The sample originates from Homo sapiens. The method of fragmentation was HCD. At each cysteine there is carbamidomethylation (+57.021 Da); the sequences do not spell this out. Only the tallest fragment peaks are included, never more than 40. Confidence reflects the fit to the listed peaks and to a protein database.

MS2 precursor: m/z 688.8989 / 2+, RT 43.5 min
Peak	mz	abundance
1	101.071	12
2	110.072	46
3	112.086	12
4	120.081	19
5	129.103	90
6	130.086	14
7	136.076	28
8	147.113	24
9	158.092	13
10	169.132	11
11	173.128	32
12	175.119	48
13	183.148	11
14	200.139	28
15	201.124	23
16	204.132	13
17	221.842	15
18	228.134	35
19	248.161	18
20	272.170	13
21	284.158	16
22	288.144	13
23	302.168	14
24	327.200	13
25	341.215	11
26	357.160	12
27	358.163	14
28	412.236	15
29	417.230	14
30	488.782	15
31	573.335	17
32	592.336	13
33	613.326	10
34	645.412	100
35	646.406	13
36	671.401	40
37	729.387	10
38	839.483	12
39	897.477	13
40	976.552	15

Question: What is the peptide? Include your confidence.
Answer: SLTVHLIHEVTK
Confidence: 99%

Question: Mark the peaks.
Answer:
immonium H 110.072
y1-H2O+ 129.103
y1-NH3+ 130.086
y1+ 147.113
a2+ 173.128
b2+ 201.124
y2+ 248.161
b3-H2O+ 284.158
b3+ 302.168
y8++ 488.782
y5+ 613.326
y7+ 839.483
y8+ 976.552